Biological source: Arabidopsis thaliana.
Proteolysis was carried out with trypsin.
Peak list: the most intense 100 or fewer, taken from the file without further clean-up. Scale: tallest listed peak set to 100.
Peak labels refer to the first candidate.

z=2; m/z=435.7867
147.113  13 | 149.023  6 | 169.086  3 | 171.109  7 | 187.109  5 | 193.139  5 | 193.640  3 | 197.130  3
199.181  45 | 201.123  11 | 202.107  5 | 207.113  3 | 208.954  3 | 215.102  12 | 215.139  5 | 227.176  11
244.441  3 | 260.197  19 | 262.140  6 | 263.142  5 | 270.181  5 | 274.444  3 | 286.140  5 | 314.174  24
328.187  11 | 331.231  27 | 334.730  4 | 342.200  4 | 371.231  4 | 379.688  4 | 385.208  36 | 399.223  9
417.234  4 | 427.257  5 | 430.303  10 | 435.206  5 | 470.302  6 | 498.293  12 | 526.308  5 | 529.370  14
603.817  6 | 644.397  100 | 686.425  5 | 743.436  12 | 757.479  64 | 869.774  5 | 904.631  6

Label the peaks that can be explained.
| m/z | ion |
|---|---|
| 147.113 | y1 |
| 260.197 | y2 |
| 331.231 | y3 |
| 430.303 | y4 |
| 529.370 | y5 |
| 644.397 | y6 |
| 757.479 | y7 |
| 227.176 | b2 |
| 342.200 | b3 |
| 199.181 | a2 |
| 187.109 | int. DV-CO |
| 215.102 | int. DV |
| 270.181 | int. VVA |
| 328.187 | int. LDV |
| 385.208 | int. DVVA |
| 427.257 | int. LDVV |

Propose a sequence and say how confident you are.
ILDVVALK, probability 0.90

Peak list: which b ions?
b2 and b3.

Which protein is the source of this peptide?
U2 small nuclear ribonucleoprotein B'' (U2B'', O22922), residues 40 to 47; number of other genes with the same peptide: 11.

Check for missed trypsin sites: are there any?
No missed sites.

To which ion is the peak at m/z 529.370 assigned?
Peak m/z 529.370 -> y5: the last 5 residues (VVALK), charge 1+.